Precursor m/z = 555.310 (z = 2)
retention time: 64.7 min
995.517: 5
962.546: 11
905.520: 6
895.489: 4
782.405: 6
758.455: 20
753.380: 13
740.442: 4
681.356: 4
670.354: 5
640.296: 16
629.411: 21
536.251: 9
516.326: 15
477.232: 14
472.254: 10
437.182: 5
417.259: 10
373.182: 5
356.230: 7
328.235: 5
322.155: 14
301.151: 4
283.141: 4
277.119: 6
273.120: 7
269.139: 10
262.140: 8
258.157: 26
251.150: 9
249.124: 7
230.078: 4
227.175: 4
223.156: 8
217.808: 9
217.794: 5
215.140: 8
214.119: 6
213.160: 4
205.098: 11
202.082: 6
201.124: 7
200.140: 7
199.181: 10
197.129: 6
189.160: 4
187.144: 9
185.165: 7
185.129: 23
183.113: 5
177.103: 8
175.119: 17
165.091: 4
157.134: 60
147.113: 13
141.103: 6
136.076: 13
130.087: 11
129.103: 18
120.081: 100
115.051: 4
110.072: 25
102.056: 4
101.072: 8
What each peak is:
175.119: y1+ +R
417.259: y2+ +K(gg)
516.326: y3+ +V
629.411: y4+ +L
758.455: y5+ +E
905.520: y6+ +F
962.546: y7+ +G
205.098: b2+ +FG
740.442: y5-H2O+
177.103: a2+
102.056: imm E
120.081: imm F
Likeliest peptide: FGFELVK(gg)R, probability 99%
Elemental formula: C52H80N14O13
Matched intensity: 31%
Protein match: RRP12-like protein (RRP12, Q5JTH9)
Location: 1015-1022
Protein's organism: Homo sapiens
Residues whose order the peaks leave open: none

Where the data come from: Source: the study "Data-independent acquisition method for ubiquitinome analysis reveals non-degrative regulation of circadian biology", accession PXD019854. The specimen is from Homo sapiens. Recorded for this sample: strain: U2OS; material: cells; treatment: MG132 (proteasome inhibitor); dose: 10 µM; time: 4 h; medium: DMEM with 10% fetal bovine serum; extract: diGly (K-ε-GG) antibody enrichment; fraction: pool P1. The proteins had been digested by trypsin. Data were collected with HCD fragmentation on Q Exactive.